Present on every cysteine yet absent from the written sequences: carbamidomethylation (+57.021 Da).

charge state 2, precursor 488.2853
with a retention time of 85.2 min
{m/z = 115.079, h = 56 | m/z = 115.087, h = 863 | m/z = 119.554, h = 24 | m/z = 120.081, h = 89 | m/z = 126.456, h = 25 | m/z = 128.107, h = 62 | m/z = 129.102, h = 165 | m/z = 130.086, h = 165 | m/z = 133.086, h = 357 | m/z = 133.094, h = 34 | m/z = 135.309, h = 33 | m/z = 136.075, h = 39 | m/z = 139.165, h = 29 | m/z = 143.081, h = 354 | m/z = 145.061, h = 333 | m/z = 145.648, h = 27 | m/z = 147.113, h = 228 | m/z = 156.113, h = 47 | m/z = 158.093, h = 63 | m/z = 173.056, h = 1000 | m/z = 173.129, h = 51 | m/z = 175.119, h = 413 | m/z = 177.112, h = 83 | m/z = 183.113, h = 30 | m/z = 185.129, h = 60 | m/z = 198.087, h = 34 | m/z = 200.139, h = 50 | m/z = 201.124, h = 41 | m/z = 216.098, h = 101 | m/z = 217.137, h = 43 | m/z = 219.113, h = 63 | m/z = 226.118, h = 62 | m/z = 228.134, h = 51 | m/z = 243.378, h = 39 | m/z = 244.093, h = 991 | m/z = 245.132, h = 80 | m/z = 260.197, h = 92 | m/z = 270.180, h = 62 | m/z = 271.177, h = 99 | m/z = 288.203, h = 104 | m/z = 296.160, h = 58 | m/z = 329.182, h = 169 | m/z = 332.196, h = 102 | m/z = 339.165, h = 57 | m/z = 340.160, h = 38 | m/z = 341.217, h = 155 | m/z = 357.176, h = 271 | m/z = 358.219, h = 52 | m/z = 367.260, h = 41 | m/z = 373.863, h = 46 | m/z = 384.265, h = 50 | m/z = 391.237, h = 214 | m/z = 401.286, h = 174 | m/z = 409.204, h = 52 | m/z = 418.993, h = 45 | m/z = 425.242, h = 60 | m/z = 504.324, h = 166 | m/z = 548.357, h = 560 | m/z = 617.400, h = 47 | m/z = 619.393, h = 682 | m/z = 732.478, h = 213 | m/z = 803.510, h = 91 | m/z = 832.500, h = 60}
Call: [Carbamyl]-EALAFIIR (confidence 90%)
Elemental formula: C45H74N12O12 | Calculated mass: 974.5549 Da | Mass error: +1.2 ppm | Intensity explained: 57% | Bonds covered: 7 of 7 | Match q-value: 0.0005 | From protein: Pescadillo homolog (PES1, O00541) | Protein's organism: Homo sapiens
Annotated peaks: y1 175.119, y2 288.203, y3 401.286, y4 548.357, y5 619.393, y6 732.478, y7 803.510, b1 173.056, b2 244.093, b3 357.176, y1-17 158.093, y2-17 271.177, b3-18 339.165, a1 145.061, a2 216.098, a3 329.182, int(AL) 185.129, int(AF) 219.113, int(LAF) 332.196, Imm-F 120.081

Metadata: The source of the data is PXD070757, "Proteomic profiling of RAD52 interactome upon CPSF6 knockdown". This sample is of Homo sapiens origin. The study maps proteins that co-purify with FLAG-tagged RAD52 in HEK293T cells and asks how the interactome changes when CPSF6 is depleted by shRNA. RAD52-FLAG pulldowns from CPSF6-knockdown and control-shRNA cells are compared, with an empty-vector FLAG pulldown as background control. Sample details: strain: HEK293T; material: cells; treatment: RAD52-FLAG bait; extract: anti-FLAG immunoprecipitation. Proteins were subjected to digestion with trypsin. Instrument used: Q Exactive. Fragmentation used: HCD.